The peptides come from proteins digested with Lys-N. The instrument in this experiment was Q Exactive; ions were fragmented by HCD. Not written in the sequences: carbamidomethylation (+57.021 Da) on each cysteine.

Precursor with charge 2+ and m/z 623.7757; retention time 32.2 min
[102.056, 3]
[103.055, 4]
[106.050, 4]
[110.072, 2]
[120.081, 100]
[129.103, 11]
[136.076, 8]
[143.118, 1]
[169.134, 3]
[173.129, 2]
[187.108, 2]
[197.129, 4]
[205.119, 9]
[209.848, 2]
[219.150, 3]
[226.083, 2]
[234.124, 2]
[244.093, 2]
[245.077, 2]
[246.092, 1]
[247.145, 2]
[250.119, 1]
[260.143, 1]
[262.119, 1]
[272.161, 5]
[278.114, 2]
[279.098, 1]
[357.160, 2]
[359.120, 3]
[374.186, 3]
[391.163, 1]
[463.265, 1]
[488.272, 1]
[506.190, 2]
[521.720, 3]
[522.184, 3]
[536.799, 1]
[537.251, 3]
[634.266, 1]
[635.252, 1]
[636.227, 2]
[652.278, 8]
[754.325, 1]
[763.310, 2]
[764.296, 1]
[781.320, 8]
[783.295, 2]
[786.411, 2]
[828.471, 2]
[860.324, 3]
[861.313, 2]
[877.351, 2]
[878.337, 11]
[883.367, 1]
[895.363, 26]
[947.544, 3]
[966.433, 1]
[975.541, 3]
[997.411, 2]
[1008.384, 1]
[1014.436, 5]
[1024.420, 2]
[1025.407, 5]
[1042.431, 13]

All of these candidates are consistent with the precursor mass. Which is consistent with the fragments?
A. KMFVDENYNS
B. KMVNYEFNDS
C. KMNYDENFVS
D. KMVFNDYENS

C; KMNYDENFVS. b and y ion matches: 2 for A, 2 for B, 11 for C and 2 for D.

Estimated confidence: secure
Peak annotations: [(102.056, "immonium E"), (106.050, "y1"), (120.081, "immonium F"), (136.076, "immonium Y"), (187.108, "y2-H2O"), (205.119, "y2"), (219.150, "internal-FV-CO"), (226.083, "internal-EN-H2O"), (234.124, "internal-NF-CO"), (244.093, "internal-EN"), (245.077, "internal-DE"), (246.092, "internal-MN"), (247.145, "internal-FV"), (250.119, "internal-NY-CO"), (260.143, "b2"), (262.119, "internal-NF"), (278.114, "internal-NY"), (279.098, "internal-YD"), (357.160, "b3-NH3"), (359.120, "internal-DEN"), (374.186, "b3"), (391.163, "b6^2"), (506.190, "internal-DENF"), (521.720, "b8^2"), (522.184, "internal-NYDE"), (537.251, "b4"), (634.266, "b5-H2O"), (635.252, "b5-NH3"), (652.278, "b5"), (763.310, "b6-H2O"), (764.296, "b6-NH3"), (781.320, "b6"), (877.351, "b7-H2O"), (878.337, "b7-NH3"), (895.363, "b7"), (1014.436, "a8"), (1024.420, "b8-H2O"), (1025.407, "b8-NH3"), (1042.431, "b8")]